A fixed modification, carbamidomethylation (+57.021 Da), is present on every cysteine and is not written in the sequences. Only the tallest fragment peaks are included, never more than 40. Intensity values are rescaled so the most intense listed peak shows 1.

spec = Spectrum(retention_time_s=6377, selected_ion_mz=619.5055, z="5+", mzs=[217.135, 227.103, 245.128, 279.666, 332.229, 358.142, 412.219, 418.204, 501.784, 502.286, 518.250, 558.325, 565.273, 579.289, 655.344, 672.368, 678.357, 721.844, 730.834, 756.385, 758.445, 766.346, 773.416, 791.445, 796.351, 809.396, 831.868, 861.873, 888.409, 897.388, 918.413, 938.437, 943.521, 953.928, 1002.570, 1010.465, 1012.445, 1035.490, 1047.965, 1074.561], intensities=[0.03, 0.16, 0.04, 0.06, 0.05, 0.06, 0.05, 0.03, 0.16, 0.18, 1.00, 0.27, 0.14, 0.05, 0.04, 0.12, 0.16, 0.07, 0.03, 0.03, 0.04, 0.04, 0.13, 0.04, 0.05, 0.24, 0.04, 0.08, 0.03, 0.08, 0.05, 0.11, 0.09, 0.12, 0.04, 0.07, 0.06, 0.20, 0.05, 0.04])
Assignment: IASNIAHDEGWLAEHMMIMGLTNPEGKK - 0.90
Molecular formula: C134H213N37O41S3
Monoisotopic mass: 3092.4882 Da
Mass error: +0.9 ppm
Share of listed intensity explained: 26%
Backbone bonds with an ion: 8 of 27
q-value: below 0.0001
Measured neutral mass: 3092.491 Da
Peak annotations: 332.229 y3, 558.325 y5, 279.666 y5^2, 672.368 y6, 773.416 y7, 943.521 y9, 1074.561 y10, 888.409 b16^2, 953.928 b17^2, 1010.465 b18^2, 655.344 y6-17, 756.385 y7-17, 412.219 int PEGK
Probably co-isolated: GFPEMLFQDR/2 at m/z 620.30, with 418.204 y3, 565.273 y4, 678.357 y5, 809.396 y6, 938.437 y7, 1035.490 y8

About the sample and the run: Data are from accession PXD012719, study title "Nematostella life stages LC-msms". This one is from Nematostella vectensis. The proteins underwent trypsin digestion. Acquired on Q Exactive with HCD.